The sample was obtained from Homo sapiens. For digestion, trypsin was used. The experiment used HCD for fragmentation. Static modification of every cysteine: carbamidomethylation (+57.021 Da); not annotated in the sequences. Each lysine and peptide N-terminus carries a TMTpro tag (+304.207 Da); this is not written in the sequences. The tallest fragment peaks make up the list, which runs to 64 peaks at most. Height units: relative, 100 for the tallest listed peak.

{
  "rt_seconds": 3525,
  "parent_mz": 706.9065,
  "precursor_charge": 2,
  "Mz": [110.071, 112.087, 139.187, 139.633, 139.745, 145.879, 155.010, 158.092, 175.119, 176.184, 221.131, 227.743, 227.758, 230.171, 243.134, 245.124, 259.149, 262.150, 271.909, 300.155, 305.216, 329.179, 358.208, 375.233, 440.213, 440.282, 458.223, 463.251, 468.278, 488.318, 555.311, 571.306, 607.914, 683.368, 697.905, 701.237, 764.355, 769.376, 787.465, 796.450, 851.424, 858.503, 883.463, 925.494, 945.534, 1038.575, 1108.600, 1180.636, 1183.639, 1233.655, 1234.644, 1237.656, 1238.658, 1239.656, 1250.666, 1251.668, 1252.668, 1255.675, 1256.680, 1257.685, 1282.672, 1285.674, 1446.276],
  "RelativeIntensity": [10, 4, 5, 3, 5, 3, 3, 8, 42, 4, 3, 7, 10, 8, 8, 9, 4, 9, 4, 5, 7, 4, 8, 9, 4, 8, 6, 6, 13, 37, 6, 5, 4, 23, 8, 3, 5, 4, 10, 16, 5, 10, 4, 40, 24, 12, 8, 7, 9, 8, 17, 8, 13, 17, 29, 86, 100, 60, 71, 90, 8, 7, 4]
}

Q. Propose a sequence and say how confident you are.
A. YSAGLELLSR
Match confidence: almost certain, 99%

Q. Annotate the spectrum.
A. 175.119 -> y1, 925.494 -> b6, 488.318 -> y4, 945.534 -> y9, 683.368 -> b4, 796.450 -> b5, 468.278 -> b1, 1038.575 -> b7, 858.503 -> y8, 787.465 -> y7, 245.124 -> y2-NH3, 375.233 -> y3, 262.150 -> y2, 440.282 -> a1, 697.905 -> parent-H2O++, 158.092 -> y1-NH3, 358.208 -> y3-NH3, 305.216 -> whole tag, 555.311 -> b2, 300.155 -> internal-GLE, 112.087 -> Imm-R-NH3, 329.179 -> internal-SAGL

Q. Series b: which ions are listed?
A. b1, b2, b4, b5, b6 and b7.

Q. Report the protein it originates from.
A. Dysbindin (DTNBP1, Q96EV8), residues 45 to 54.